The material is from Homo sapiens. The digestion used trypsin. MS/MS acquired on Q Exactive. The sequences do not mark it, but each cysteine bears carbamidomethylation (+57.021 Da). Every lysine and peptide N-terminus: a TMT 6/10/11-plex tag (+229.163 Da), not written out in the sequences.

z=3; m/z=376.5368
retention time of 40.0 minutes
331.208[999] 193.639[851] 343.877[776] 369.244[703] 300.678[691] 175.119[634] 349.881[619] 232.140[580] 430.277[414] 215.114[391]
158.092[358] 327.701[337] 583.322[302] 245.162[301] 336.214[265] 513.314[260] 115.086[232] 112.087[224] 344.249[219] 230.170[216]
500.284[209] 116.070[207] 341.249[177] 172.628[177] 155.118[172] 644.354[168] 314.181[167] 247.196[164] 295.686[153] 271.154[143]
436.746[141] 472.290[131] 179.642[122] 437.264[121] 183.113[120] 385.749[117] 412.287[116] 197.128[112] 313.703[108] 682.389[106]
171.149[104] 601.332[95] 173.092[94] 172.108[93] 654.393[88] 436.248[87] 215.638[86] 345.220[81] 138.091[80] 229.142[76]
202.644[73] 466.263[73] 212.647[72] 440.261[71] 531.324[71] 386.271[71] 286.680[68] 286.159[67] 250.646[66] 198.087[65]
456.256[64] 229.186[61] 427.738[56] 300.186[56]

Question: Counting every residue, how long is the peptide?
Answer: A total of 7 residues.

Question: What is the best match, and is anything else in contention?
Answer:
* RMT[Phospho]VVGR	near certain, 99%

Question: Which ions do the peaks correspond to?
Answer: {"175.119": "y1", "232.140": "y2", "331.208": "y3", "430.277": "y4", "386.271": "b1", "193.639": "b1(2+)", "158.092": "y1-17", "215.114": "y2-17", "314.181": "y3-17", "513.314": "y5-98", "644.354": "y6-98", "500.284": "b2-17", "250.646": "b2-17(2+)", "300.678": "b3-98(2+)", "343.877": "prec-98(3+)", "112.087": "immonium R-17", "230.170": "intact tag"}

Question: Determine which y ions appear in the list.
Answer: y1, y2, y3 and y4.

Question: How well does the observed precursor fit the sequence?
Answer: Against the calculated m/z of 376.5368, the error is +0.1 ppm.

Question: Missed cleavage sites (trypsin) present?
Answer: 1, on the C-terminal side of R1.